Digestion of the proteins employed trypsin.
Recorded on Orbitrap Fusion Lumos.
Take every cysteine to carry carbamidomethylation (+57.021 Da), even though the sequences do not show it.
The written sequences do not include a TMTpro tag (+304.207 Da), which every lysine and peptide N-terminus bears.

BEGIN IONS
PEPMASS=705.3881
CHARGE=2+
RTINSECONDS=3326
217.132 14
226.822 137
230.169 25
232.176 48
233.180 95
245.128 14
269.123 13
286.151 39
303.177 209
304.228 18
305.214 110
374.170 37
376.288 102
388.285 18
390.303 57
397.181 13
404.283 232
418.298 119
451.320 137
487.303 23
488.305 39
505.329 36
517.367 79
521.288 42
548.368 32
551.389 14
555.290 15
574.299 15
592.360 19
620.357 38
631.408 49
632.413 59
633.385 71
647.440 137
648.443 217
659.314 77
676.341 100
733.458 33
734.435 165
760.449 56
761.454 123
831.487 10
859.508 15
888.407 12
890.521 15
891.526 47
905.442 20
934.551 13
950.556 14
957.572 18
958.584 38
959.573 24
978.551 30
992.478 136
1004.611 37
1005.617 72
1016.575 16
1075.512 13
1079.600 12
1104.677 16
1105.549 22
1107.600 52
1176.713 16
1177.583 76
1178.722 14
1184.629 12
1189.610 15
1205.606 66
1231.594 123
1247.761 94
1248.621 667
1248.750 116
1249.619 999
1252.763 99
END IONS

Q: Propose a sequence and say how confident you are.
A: LSQTPFEQR [99%]

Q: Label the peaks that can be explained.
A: y2 303.177, y5 676.341, y7 905.442, y8 992.478, b1 418.298, b2 505.329, b3 633.385, b4 734.435, b5 831.487, b6 978.551, b7 1107.600, y2-NH3 286.151, y5-NH3 659.314, a1 390.303, a6 950.556, a7 1079.600, tag ion 305.214

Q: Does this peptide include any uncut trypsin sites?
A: Missed sites: 0.

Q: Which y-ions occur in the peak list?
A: y2, y5, y7 and y8.